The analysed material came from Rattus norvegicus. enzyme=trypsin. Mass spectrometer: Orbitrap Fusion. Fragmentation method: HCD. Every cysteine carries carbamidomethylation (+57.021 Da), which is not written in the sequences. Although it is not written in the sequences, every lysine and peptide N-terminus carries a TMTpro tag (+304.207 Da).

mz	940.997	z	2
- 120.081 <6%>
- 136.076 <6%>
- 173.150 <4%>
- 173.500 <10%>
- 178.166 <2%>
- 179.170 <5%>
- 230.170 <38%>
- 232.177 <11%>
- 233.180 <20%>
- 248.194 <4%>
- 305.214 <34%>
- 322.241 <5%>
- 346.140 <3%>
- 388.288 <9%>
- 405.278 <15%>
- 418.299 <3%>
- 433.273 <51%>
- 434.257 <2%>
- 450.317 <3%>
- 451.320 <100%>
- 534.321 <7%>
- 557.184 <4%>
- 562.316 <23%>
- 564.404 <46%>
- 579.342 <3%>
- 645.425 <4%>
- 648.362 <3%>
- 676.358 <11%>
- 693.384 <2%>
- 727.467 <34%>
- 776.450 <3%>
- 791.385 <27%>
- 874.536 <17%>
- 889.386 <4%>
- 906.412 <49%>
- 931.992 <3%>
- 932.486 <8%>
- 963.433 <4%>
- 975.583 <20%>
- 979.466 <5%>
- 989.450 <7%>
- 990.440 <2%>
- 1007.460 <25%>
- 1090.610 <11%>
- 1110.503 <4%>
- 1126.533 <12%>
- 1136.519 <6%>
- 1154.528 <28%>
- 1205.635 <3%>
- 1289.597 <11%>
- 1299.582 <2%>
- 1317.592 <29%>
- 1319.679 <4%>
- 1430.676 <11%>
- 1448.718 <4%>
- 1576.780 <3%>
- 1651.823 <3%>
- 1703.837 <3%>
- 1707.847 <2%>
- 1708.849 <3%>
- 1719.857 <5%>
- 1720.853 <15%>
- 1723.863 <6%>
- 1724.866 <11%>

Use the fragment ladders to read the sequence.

Charge 2+ and m/z 940.997 put the neutral mass of the precursor at 1879.979 Da.

y series read C-terminus first; origin at water plus a proton (19.018):
y1 451.320: +432.302 = K(+304.21)
y2 564.404: +113.084 = L/I
y3 727.467: +163.063 = Y
y4 874.536: +147.069 = F
y5 975.583: +101.047 = T
y6 1090.610: +115.027 = D
y7 1205.635: +115.025 = D
y8 1319.679: +114.044 = N
y9 1448.718: +129.039 = E
From the end of the y ladder to the whole peptide (MH+): 432.27 = Q with the terminal +304.21

b series, N-terminal end first, starting from the mass of a proton (1.007):
b1 433.273: +432.266 = Q with the terminal +304.21
b2 562.316: +129.043 = E
b3 676.358: +114.042 = N
b4 791.385: +115.027 = D
b5 906.412: +115.027 = D
b6 1007.460: +101.048 = T
b7 1154.528: +147.068 = F
b8 1317.592: +163.064 = Y
b9 1430.676: +113.084 = L/I
MH+ less water exceeds the last b ion by 432.30, corresponding to K(+304.21)

The match is the peptide QENDDTFYIK. Its calculated mass is 1879.981 Da. Note that the steps do not separate L from I.

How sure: 0.99
Labelled peaks: Imm-F 120.081 | Imm-Y 136.076 | cleaved tag 305.214 | a_1 405.278 | b_1 433.273 | y_1 451.320 | a_2 534.321 | b_2 562.316 | y_2 564.404 | a_3 648.362 | b_3 676.358 | y_3 727.467 | b_4 791.385 | y_4 874.536 | b_5-NH3 889.386 | b_5 906.412 | prec-H2O++ 931.992 | prec-NH3++ 932.486 | y_5 975.583 | a_6 979.466 | b_6-H2O 989.450 | b_6-NH3 990.440 | b_6 1007.460 | y_6 1090.610 | a_7 1126.533 | b_7-H2O 1136.519 | b_7 1154.528 | y_7 1205.635 | a_8 1289.597 | b_8-H2O 1299.582 | b_8 1317.592 | y_8 1319.679 | b_9 1430.676 | y_9 1448.718